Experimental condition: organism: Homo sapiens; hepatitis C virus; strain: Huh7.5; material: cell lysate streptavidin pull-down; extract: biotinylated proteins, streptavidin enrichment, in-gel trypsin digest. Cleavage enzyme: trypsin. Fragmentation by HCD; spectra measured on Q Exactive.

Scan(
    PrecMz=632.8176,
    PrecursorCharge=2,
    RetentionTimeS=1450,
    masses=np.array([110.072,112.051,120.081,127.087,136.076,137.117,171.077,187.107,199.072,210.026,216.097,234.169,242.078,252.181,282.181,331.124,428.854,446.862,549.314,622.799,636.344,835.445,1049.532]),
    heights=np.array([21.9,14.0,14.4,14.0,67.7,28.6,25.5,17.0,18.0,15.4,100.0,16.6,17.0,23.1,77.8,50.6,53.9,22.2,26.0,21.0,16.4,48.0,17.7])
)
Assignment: NTDVAQSPEAPK(+8) [99%]
Mods: a heavy SILAC label on K12 | Molecular formula: C46[13C]6H85N13[15N]2O21 | Mass error: +1.6 ppm | Bonds covered: 6 of 11 | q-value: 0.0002 | From protein: Ribosome-binding protein 1 (RRBP1, Q9P2E9) | Measured neutral mass: 1263.621 Da | Residues whose order the peaks leave open: N1-T2, A5-Q6, P8-A10, P11-K12
Marked peaks: y2 252.181 | y5 549.314 | y6 636.344 | y8 835.445 | y10 1049.532 | b2 216.097 | b3 331.124 | y1-H2O 137.117 | y2-H2O 234.169 | b2-NH3 199.072